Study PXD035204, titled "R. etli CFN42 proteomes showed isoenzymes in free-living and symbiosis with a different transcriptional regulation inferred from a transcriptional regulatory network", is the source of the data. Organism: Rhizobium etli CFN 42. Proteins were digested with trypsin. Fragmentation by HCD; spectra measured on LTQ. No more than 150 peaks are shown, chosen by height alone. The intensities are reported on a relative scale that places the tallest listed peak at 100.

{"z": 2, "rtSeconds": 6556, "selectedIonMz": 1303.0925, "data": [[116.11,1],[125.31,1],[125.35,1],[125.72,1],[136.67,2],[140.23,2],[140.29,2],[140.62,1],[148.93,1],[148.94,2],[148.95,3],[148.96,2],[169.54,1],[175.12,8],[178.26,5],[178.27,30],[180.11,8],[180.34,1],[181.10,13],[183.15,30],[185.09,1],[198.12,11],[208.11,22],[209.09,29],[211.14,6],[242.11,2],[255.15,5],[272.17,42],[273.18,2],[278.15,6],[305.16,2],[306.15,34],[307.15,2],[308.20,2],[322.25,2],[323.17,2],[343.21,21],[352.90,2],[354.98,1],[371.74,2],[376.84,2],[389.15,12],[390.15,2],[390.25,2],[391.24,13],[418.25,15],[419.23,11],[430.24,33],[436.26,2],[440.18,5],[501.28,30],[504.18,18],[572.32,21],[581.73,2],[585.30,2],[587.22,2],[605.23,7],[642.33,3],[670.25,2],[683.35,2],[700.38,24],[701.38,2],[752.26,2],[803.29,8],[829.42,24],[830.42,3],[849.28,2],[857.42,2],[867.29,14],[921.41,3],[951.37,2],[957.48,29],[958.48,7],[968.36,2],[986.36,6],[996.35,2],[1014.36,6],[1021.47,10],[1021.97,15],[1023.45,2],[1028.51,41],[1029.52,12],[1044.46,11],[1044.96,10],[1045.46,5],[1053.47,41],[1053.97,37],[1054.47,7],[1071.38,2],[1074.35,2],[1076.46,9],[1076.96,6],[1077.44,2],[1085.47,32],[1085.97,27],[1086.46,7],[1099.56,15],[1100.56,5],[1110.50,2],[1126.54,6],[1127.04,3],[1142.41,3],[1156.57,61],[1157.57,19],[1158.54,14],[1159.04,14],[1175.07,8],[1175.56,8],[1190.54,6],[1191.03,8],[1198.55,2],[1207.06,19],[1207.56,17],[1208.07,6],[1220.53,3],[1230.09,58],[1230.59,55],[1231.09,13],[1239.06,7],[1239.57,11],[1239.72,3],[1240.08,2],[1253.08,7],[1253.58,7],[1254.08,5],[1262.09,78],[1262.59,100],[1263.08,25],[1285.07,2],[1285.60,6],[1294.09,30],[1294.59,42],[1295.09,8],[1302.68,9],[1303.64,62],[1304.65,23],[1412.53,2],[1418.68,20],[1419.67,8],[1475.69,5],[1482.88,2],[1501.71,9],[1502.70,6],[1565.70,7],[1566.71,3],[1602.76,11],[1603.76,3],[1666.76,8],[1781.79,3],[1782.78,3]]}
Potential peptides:
1) QPPLPSGM(+15.99)DTM(+15.99)DFGAAQEQAASAPR (confident)
Modified residues: oxidation on M8 and oxidation on M11
Intensity explained: 59%
Bonds covered: 20 of 24
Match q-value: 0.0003
Species: Rhizobium etli
Ions assigned: 175.12 (y1), 183.15 (internal PL-CO), 185.09 (internal PS), 198.12 (a2), 208.11 (b2-H2O), 209.09 (b2-NH3), 211.14 (internal PL), 242.11 (internal PSG), 255.15 (y2-NH3), 272.17 (y2), 273.18 (y2 13C), 305.16 (b3-H2O), 306.15 (b3-NH3), 307.15 (b3-NH3 13C), 308.20 (internal PPL), 323.17 (b3), 343.21 (y3), 389.15 (internal PSGM(+15.99)), 390.15 (internal PSGM(+15.99) 13C), 418.25 (b4-H2O), 419.23 (b4-NH3), 430.24 (y4), 436.26 (b4), 501.28 (y5), 504.18 (internal PSGM(+15.99)D), 572.32 (y6), 605.23 (internal PSGM(+15.99)DT), 683.35 (y7-NH3), 700.38 (y7), 701.38 (y7 13C), 829.42 (y8), 830.42 (y8 13C), 921.41 (b9-H2O), 957.48 (y9), 958.48 (y9 13C), 1023.45 (b10-NH3), 1028.51 (y10), 1029.52 (y10 13C), 1053.47 (y21-CH4SO 2+), 1053.97 (y21-CH4SO 2+ 13C), 1054.47 (y21-CH4SO 2+ 13C2), 1076.46 (y21-H2O 2+), 1076.96 (y21-H2O 2+ 13C), 1085.47 (y21 2+), 1085.97 (y21 2+ 13C), 1086.46 (y21 2+ 13C2), 1099.56 (y11), 1100.56 (y11 13C), 1156.57 (y12), 1157.57 (y12 13C), 1158.54 (y23-CH4SO 2+), 1159.04 (y23-CH4SO 2+ 13C), 1190.54 (y23 2+), 1191.03 (y23 2+ 13C), 1207.06 (y24-CH4SO 2+), 1207.56 (y24-CH4SO 2+ 13C), 1208.07 (y24-CH4SO 2+ 13C2), 1239.06 (y24 2+), 1239.57 (y24 2+ 13C), 1240.08 (y24 2+ 13C2), 1294.09 (precursor-H2O 2+), 1294.59 (precursor-H2O 2+ 13C), 1295.09 (precursor-H2O 2+ 13C2), 1418.68 (y14), 1419.67 (y14 13C), 1501.71 (y15-CH4SO), 1502.70 (y15-CH4SO 13C), 1565.70 (y15), 1566.71 (y15 13C), 1602.76 (y16-CH4SO), 1603.76 (y16-CH4SO 13C), 1666.76 (y16), 1781.79 (y17), 1782.78 (y17 13C)